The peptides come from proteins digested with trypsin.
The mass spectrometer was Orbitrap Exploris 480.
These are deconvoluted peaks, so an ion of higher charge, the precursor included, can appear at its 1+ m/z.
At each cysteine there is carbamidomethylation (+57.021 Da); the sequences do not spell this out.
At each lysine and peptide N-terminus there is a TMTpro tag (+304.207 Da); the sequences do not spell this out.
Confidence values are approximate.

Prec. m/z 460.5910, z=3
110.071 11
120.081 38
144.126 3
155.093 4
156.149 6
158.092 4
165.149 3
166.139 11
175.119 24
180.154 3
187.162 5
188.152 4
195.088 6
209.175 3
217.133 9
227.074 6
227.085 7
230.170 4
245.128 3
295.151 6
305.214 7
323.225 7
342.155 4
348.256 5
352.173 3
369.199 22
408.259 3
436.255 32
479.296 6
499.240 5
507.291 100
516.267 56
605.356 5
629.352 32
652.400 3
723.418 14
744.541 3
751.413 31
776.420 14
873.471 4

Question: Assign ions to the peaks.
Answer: 507.291 (b2), 516.267 (y4), 120.081 (immonium F), 436.255 (b1), 629.352 (y5), 751.413 (b4), 175.119 (y1), 369.199 (y3), 776.420 (y6), 723.418 (a4), 110.071 (immonium H), 217.133 (PF-CO internal), 305.214 (whole tag), 479.296 (a2), 295.151 (y2-NH3), 195.088 (GH internal), 499.240 (y4-NH3), 158.092 (y1-NH3), 873.471 (y7), 342.155 (FGH internal), 245.128 (PF internal), 408.259 (a1), 352.173 (y3-NH3)

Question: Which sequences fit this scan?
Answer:
1. MAPFIFGHR, very strong, 99%

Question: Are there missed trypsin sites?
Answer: Missed cleavages: none.

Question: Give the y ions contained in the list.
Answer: y1, y3, y4, y5, y6 and y7.